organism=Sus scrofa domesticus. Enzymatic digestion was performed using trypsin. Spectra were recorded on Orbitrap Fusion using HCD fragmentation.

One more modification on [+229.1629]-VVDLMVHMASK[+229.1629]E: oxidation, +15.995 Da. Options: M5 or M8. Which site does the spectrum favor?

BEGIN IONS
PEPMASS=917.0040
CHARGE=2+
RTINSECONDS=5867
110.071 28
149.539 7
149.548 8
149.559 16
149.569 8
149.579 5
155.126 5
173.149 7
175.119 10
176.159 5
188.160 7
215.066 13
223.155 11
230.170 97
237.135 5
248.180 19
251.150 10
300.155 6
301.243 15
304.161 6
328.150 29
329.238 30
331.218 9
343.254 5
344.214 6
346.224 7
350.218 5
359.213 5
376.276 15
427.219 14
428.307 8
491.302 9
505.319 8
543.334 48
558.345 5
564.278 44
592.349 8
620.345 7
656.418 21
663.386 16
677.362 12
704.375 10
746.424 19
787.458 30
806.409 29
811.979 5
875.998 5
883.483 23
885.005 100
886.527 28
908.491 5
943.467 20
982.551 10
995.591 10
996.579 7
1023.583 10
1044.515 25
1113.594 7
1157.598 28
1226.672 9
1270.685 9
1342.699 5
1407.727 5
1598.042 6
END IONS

Site assignment: M8 ([+229.1629]-VVDLMVHM[+15.9949]ASK[+229.1629]E). The site that agrees with b5 at 787.458, b6 at 886.527 and b7 at 1023.583 is M8 and not M5.

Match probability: 99%
Assigned peaks: [(505.32, "y2"), (592.35, "y3"), (663.39, "y4"), (329.24, "b1"), (428.31, "b2"), (543.33, "b3"), (656.42, "b4"), (787.46, "b5"), (886.53, "b6"), (1023.58, "b7"), (746.42, "y5-CH4SO"), (883.48, "y6-CH4SO"), (982.55, "y7-CH4SO"), (1113.59, "y8-CH4SO"), (1226.67, "y9-CH4SO"), (301.24, "a1"), (995.59, "a7"), (885.01, "precursor-CH4SO^2"), (908.49, "precursor-NH3^2"), (110.07, "Imm-H"), (230.17, "whole tag")]